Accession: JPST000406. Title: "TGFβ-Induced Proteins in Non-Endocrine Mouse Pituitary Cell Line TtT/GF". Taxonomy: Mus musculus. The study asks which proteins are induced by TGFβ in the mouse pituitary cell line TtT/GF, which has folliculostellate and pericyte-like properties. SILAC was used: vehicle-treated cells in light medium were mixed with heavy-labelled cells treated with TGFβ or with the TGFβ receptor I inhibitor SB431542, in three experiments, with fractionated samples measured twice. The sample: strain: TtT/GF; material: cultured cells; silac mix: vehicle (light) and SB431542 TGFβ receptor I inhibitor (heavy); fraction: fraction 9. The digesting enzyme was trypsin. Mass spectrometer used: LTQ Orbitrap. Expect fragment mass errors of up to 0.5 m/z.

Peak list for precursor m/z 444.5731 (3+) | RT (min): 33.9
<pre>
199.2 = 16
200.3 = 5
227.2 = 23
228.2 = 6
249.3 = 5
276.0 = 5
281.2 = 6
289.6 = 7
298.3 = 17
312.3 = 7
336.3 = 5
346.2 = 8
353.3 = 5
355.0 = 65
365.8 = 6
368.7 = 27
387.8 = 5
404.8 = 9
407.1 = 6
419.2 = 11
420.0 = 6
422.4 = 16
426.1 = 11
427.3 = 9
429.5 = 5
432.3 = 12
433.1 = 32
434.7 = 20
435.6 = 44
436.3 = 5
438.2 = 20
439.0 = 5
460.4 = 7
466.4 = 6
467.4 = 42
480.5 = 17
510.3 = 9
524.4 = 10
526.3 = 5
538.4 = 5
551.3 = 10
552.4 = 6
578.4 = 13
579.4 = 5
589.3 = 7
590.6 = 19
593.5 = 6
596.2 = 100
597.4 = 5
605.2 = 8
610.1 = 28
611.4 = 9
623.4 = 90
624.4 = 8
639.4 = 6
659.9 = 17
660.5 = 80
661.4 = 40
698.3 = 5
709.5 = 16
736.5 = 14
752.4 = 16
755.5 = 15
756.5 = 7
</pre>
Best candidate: ISHGEVLEWQK(+6) (prob. 99%)
Modifications: a heavy SILAC label on K11; Molecular formula: C54[13C]6H92N16O18; Calculated mass: 1330.6977 Da; Explained intensity: 47%; Protein: Serrate RNA effector molecule homolog (Srrt, Q99MR6); Order taken from the database: S2-E5
Fragment annotation:
  281.2 y2
  467.4 y3
  596.2 y4
  709.5 y5
  355.0 y5++
  404.8 y6++
  610.1 y10++
  524.4 b5
  623.4 b6
  312.3 b6++
  736.5 b7
  368.7 b7++
  433.1 b8++
  526.3 b9++
  590.6 b10++
  578.4 y4-H2O
  597.4 y4 isotope
  624.4 b6 isotope